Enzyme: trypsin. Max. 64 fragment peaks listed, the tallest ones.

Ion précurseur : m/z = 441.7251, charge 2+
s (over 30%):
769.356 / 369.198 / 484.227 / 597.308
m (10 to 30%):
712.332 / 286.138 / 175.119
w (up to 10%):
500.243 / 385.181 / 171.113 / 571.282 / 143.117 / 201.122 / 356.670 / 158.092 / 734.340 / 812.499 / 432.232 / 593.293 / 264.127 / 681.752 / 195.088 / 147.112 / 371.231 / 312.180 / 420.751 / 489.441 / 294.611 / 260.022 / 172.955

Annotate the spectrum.
143.117 a2, 158.092 y1-NH3, 171.113 b2, 175.119 y1, 195.088 GH internal, 286.138 b3, 312.180 y2, 356.670 y6^2, 369.198 y3, 385.181 y7^2, 484.227 y4, 597.308 y5, 712.332 y6, 769.356 y7

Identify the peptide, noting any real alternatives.
IGDIDGHR - almost certain, 99%

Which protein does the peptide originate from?
Glycine-rich RNA-binding protein RZ1B (RZ1B, O22703), residues 150 to 157 (not unique: other genes encoding it, 2).